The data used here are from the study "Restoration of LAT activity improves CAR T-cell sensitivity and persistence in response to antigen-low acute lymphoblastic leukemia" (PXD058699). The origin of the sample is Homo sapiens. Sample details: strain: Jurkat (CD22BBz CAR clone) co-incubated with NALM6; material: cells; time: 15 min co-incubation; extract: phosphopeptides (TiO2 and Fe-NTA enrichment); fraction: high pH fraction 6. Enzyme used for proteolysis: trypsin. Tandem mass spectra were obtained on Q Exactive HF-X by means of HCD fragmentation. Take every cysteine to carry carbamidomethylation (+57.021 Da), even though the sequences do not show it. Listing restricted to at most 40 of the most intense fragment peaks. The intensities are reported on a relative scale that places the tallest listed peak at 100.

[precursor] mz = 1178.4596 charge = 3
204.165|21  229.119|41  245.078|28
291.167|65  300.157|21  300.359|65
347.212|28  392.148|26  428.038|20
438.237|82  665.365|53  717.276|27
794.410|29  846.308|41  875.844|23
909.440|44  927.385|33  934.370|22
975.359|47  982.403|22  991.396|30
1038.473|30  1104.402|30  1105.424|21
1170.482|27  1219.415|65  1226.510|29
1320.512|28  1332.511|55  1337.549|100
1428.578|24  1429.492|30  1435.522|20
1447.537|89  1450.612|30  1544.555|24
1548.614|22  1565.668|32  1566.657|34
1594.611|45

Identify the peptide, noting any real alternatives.
- KDDNDEEEEDIDFFEDIDS(+79.97)DEDEGGLFGSK (99%)

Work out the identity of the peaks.
DI internal at 229.119, DE internal at 245.078, y3 at 291.167, FED internal at 392.148, y4 at 438.237, y7 at 665.365, b6 at 717.276, y8 at 794.410, b7 at 846.308, y9 at 909.440, b8 at 975.359, y10 at 1038.473, b9 at 1104.402, b10 at 1219.415, y12 at 1320.512, b11 at 1332.511, y13-98 at 1337.549, y13 at 1435.522, b12 at 1447.537, y14 at 1548.614, y15-98 at 1565.668, b13 at 1594.611

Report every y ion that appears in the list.
y3, y4, y7, y8, y9, y10, y12, y13 and y14.